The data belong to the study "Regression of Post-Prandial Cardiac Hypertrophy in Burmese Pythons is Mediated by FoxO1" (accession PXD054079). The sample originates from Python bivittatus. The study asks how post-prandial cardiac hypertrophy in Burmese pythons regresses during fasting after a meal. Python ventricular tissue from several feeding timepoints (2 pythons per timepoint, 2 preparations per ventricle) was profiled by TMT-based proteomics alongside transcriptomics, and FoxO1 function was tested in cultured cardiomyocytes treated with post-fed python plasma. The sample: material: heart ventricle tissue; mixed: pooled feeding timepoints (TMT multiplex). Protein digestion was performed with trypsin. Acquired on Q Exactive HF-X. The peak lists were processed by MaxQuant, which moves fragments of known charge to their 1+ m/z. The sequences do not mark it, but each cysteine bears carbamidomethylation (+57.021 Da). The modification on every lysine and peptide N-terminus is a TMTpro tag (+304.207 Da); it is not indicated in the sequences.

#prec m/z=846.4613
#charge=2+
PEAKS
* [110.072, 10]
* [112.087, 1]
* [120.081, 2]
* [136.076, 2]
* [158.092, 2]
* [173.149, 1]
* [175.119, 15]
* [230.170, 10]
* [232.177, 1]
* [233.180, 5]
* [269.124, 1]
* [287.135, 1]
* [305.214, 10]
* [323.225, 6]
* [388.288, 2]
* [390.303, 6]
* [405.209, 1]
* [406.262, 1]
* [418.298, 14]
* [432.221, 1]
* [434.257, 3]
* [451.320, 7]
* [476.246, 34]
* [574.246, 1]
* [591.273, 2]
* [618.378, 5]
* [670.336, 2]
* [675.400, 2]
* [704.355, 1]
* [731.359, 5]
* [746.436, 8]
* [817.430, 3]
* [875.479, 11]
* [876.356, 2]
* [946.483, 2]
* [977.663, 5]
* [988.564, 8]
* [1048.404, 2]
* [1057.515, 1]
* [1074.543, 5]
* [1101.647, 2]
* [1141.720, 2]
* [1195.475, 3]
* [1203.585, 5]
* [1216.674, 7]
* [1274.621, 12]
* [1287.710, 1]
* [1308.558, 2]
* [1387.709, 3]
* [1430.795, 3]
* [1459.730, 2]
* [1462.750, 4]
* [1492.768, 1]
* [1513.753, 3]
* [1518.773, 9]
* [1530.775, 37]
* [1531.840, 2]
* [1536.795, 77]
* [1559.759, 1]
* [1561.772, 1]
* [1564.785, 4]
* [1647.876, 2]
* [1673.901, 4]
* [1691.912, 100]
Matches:
- LAEQELIDATER: firm
PTMs: only the fixed ones
Formula: C66[13C]7H123N17[15N]2O26
Monoisotopic mass: 1690.9062 Da
Error: +1.1 ppm
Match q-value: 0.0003
Organism: Python bivittatus
Measured neutral mass: 1690.908 Da
Stretches of unproven order: T10-E11
Fragment annotation: 112.087 (Imm-R-NH3), 158.092 (y1-NH3), 175.119 (y1), 287.135 (y2-NH3), 305.214 (whole tag), 390.303 (a1), 405.209 (y3), 418.298 (b1), 476.246 (y4), 574.246 (y5-NH3), 591.273 (y5), 618.378 (b3), 704.355 (y6), 746.436 (b4), 875.479 (b5), 946.483 (y8), 988.564 (b6), 1057.515 (y9-NH3), 1074.543 (y9), 1101.647 (b7), 1203.585 (y10), 1216.674 (b8), 1274.621 (y11), 1287.710 (b9), 1691.912 (prec)